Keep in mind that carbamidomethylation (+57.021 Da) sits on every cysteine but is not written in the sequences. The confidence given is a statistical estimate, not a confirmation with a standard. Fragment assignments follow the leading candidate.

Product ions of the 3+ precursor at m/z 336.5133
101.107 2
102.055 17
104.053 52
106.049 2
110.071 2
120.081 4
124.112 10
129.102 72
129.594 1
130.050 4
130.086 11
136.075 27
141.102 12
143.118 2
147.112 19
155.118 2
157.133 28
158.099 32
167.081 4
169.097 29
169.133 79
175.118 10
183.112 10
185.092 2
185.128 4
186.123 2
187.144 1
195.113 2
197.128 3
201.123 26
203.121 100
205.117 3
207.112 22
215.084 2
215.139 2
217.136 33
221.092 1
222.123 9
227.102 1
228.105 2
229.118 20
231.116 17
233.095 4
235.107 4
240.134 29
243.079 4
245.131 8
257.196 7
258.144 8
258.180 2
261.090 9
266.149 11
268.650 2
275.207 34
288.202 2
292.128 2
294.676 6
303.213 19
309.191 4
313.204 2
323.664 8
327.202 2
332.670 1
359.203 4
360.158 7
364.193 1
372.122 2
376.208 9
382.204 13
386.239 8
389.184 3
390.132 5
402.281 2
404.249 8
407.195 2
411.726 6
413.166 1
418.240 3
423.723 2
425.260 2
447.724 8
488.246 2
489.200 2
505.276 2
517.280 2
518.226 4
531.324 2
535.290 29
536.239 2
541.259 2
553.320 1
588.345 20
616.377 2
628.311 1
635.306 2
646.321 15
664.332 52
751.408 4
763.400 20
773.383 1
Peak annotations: 147.112 = y1 +K; 275.207 = y2 +K; 404.249 = y3 +E; 535.290 = y4 +M; 664.332 = y5 +E; 332.670 = y5 2+; 763.400 = y6 +V; 382.204 = y6 2+; 447.724 = y7 2+ +M; 245.131 = b2 +LM; 129.102 = y1-H2O; 130.086 = y1-NH3; 257.196 = y2-H2O; 258.180 = y2-NH3; 129.594 = y2-NH3 2+; 386.239 = y3-H2O; 517.280 = y4-H2O; 646.321 = y5-H2O; 323.664 = y5-H2O 2+; 217.136 = a2; 360.158 = int(MVE); 372.122 = int(EME-H2O); 389.184 = int(MEK); 390.132 = int(EME); 489.200 = int(VEME); 518.226 = int(EMEK); 101.107 = Imm-K; 102.055 = Imm-E; 104.053 = Imm-M
Assignment: LMVEMEKK [almost certain]
PTMs: none
Elemental formula: C43H78N10O13S2
Theoretical neutral mass: 1006.5191 Da
Bond coverage: 7 of 7
From protein: Creatine kinase M-type (CKM, P06732)
Location: 359-366
Organism: Homo sapiens
Observed mass: 1006.518 Da
Order not shown by the fragments: none

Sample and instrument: Source organism: Homo sapiens. Conditions of this sample: method: strong cation exchange fractionation; extract: strong cation exchange peptide fraction; fraction: SCX fraction 5. The peptides result from digestion with trypsin. Dissociation method: HCD.